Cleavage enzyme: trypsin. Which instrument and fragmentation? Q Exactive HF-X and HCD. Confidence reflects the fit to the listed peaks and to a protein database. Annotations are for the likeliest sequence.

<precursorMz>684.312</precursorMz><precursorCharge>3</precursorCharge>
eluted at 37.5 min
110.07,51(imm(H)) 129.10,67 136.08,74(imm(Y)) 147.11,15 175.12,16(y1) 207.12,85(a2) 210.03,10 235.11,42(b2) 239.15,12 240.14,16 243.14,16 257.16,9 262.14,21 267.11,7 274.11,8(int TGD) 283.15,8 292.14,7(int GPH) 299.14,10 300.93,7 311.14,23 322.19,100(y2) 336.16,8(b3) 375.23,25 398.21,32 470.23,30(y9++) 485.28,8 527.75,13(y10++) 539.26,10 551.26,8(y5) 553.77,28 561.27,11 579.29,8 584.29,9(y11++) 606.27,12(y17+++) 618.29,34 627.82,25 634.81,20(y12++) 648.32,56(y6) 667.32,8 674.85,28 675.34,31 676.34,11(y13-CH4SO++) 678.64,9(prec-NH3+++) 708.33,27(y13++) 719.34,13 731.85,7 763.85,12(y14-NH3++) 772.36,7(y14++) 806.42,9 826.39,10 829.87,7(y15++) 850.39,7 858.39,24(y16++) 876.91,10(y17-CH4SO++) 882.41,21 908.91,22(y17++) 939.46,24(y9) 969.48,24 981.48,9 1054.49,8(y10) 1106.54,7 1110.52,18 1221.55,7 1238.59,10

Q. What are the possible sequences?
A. AYTGDQM(ox)TLDGPHPGGDFR (0.99)